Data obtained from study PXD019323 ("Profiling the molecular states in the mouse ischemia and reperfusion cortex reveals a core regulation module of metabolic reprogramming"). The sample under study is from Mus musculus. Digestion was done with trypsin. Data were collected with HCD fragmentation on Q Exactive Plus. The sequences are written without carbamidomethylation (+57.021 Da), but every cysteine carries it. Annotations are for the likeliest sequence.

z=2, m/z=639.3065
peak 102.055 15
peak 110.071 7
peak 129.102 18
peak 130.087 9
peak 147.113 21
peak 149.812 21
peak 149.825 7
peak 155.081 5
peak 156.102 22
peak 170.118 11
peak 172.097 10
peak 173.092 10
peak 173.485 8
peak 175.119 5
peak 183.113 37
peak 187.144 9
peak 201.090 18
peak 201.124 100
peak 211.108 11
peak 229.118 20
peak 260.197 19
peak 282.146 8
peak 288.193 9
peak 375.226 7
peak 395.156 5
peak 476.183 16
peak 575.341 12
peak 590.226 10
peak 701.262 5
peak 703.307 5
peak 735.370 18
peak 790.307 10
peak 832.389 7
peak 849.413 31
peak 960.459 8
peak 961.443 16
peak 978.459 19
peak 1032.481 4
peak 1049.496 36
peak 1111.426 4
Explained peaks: 147.113 is y1 +K; 260.197 is y2 +I; 375.226 is y3 +D; 575.341 is y4 +K[Lactyl]; 735.370 is y5 +C; 849.413 is y6 +N; 978.459 is y7 +E; 1049.496 is y8 +A; 229.118 is b2 +EV; 129.102 is y1-H2O; 130.087 is y1-NH3; 832.389 is y6-NH3; 211.108 is b2-H2O; 282.146 is b3-H2O; 102.055 is a1; 201.124 is a2; 476.183 is internal CK[Lactyl]D; 590.226 is internal NCK[Lactyl]D
Call: EVAENCK[Lactyl]DIK
Confidence: probable
Elemental formula: C52H88N14O21S; Precursor error: +1.2 ppm; Matched intensity: 62%; From protein: Isocitrate dehydrogenase [NAD] subunit alpha, mitochondrial (Idh3a, Q9D6R2); Protein positions: 217-226; Taxon: Mus musculus; Order not fixed by the main ion series: E1-V2